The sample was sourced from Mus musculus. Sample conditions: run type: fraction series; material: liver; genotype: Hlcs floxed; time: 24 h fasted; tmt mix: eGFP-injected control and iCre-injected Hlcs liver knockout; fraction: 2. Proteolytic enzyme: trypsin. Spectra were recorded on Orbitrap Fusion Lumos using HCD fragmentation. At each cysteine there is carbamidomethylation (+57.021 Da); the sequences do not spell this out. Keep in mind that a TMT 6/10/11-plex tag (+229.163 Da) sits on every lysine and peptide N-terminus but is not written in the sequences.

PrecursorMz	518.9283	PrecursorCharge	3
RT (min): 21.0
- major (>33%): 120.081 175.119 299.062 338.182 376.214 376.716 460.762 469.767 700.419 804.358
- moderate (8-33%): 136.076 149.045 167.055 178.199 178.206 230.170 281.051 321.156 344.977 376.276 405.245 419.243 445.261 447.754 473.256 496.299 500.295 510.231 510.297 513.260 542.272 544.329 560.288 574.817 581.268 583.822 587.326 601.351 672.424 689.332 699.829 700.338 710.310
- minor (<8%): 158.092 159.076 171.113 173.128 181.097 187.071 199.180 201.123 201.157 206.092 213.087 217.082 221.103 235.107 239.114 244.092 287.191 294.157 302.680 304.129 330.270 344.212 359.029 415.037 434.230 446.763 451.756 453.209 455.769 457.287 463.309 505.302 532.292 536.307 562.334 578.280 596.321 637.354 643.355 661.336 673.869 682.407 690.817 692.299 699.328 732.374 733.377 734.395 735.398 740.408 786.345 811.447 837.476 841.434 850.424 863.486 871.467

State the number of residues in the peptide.
12 residues in total.

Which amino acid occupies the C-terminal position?
The residue is arginine (R).

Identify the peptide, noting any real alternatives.
GGESEDFSSVRR 99%

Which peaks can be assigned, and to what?
804.358 -> b6, 175.119 -> y1, 120.081 -> immonium F, 376.214 -> y6^2, 230.170 -> cleaved tag, 473.256 -> b3, 587.326 -> y5-NH3, 560.288 -> b4, 500.295 -> y4-NH3, 689.332 -> b5, 445.261 -> a3, 542.272 -> b4-H2O, 158.092 -> y1-NH3, 661.336 -> a5, 734.395 -> y6-NH3, 532.292 -> a4, 344.212 -> b2, 786.345 -> b6-H2O, 302.680 -> y5^2, 287.191 -> b1

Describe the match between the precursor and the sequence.
Calculation gives m/z 518.9285, hence an error of -0.4 ppm.

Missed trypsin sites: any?
Yes: after R11 (1 in all).

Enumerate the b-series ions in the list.
b1, b2, b3, b4, b5 and b6.

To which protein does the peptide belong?
Acyl-CoA-binding domain-containing protein 5 (Acbd5, Q5XG73), residues 374 to 385.